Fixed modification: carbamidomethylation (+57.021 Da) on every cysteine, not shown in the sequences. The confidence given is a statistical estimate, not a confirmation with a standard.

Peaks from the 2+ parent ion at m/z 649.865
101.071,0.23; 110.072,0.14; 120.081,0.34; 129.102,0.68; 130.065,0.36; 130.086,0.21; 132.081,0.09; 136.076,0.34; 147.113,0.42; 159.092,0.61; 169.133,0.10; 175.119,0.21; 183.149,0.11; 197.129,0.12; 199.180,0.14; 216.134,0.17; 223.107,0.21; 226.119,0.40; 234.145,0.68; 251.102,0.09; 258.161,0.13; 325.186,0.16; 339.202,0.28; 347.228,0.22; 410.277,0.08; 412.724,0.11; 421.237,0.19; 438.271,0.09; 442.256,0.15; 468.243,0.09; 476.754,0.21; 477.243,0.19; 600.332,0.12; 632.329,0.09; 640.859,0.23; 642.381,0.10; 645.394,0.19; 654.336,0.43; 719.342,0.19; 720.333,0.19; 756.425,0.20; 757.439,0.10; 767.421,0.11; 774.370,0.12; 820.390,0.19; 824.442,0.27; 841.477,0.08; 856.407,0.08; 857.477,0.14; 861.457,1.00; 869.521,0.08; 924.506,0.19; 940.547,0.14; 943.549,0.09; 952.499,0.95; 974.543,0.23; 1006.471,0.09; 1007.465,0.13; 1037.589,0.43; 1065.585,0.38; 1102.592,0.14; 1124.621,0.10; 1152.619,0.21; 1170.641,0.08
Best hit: WVRPDLGQLSK (98%)
Monoisotopic mass: 1297.7143 Da
Share of listed intensity explained: 52%
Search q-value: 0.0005
Specificity: one end was not made by the enzyme
Peak assignments: 952.499 is b8, 234.145 is y2, 129.102 is y1-H2O, 159.092 is imm. W, 654.336 is b5, 1037.589 is a9, 147.113 is y1, 1065.585 is b9, 824.442 is b7, 101.071 is imm. Q, 640.859 is precursor-H2O++, 347.228 is y3, 130.086 is y1-NH3, 476.754 is b8++, 1152.619 is b10, 924.506 is a8, 645.394 is y6, 216.134 is y2-H2O, 442.256 is b3, 857.477 is y8, 258.161 is a2, 412.724 is b7++, 767.421 is b6, 1124.621 is a10, 468.243 is b8-NH3++

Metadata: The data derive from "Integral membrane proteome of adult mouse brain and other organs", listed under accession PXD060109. Origin (species): Mus musculus. The sample: genotype: wild type; material: heart; extract: integral membrane fraction (carbonate-extracted); time: adult. Proteolytic enzyme: trypsin.